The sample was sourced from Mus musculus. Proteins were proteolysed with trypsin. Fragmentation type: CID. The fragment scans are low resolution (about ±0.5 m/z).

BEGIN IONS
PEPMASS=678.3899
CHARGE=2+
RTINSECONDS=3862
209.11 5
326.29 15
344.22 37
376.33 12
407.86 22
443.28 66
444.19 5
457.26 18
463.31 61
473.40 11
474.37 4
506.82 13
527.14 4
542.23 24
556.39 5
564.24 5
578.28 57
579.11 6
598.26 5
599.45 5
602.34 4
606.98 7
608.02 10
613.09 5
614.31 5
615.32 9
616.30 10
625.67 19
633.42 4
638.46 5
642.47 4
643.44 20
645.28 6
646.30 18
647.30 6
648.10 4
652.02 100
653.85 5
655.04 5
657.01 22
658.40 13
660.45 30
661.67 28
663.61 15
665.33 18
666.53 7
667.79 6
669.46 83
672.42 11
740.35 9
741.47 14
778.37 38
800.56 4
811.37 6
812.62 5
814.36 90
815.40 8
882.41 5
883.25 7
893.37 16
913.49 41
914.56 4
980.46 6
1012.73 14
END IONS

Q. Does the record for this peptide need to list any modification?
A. Yes. Modification list: acetylation on the N-terminus and a TMT 6/10/11-plex tag on K10.

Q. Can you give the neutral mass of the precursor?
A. 1354.765 Da, calculated as (m/z − 1.00728) × 2.

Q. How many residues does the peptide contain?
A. The peptide is 10 residues long.

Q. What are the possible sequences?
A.
1. (+42.01)-TTVVVHVDSK(+229.16) (confident, 99%)

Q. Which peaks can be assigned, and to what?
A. 326.29 (b3-18), 344.22 (b3), 376.33 (y1), 407.86 (y5^2), 443.28 (b4), 444.19 (b4 iso1), 457.26 (y6^2), 463.31 (y2), 506.82 (y7^2), 542.23 (b5), 556.39 (y8^2), 578.28 (y3), 579.11 (y3 iso1), 606.98 (y9^2), 669.46 (parent-18^2), 778.37 (b7), 814.36 (y5), 815.40 (y5 iso1), 893.37 (b8), 913.49 (y6), 914.56 (y6 iso1), 980.46 (b9), 1012.73 (y7)